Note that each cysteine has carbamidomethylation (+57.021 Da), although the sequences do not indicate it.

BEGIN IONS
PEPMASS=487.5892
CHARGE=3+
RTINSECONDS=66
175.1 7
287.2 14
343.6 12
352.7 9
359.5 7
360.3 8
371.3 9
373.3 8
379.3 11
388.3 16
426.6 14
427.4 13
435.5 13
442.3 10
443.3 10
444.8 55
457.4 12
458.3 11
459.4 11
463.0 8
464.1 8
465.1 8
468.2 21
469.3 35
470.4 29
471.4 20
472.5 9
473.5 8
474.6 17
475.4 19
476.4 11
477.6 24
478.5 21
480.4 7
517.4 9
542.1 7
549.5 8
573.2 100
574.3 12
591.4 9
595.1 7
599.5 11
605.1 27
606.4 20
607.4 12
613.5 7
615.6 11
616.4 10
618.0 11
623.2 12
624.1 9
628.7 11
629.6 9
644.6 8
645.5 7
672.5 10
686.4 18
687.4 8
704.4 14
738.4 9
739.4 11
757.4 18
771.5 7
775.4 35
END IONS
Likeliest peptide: QFIDSLALPEAEK
ID confidence: very likely
Modified residues: none
Matched intensity: 32%
Bond coverage: 4 of 12
Order not shown by the fragments: Q1-S5, P9-K13
Ion assignments: y_5 (573.2); y_6 +L (686.4); y_7 +A (757.4); b_5 (591.4); b_6 +L (704.4); b_6++ (352.7); b_7 +A (775.4); b_7++ (388.3); b_8++ +L (444.8); b_3-H2O (371.3); y_7++ or b_7-H2O++ (379.3); y_6 13C (687.4)

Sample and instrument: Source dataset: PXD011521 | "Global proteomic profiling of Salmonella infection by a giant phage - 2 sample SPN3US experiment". The digesting enzyme was trypsin. Recorded on LTQ Orbitrap Velos. Expect fragment mass errors of up to 0.5 m/z.